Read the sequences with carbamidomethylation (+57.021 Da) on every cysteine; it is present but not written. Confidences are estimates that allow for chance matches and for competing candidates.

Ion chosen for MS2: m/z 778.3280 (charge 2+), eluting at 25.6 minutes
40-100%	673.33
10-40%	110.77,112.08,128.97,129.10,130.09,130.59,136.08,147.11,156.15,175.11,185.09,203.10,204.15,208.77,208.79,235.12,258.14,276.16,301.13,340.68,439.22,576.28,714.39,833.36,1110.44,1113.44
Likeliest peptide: TTENNYCPHYEK
P(correct): 99%
Competing matches: none
Modified residues: only the fixed ones; Formula: C66H94N18O24S; Share of listed intensity explained: 67%; Protein's organism: Homo sapiens; Order not fixed by the main ion series: E3-Y6
Fragment annotation:
* 129.10 = y(1)-18
* 130.09 = y(1)-17
* 136.08 = imm Y
* 147.11 = y(1)
* 175.11 = a(2)
* 185.09 = b(2)-18
* 203.10 = b(2)
* 235.12 = PH internal
* 258.14 = y(2)-18
* 276.16 = y(2)
* 301.13 = HY internal
* 439.22 = y(3)
* 576.28 = y(4)
* 673.33 = y(5)
* 833.36 = y(6)

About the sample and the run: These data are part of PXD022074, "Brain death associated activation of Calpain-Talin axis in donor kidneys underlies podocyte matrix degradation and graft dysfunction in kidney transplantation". Derived from Homo sapiens. Recorded for this sample: run type: fraction series; material: kidney cortex biopsy, pooled; fraction: gel slice 14. The protease here was trypsin. The instrument was Q Exactive HF.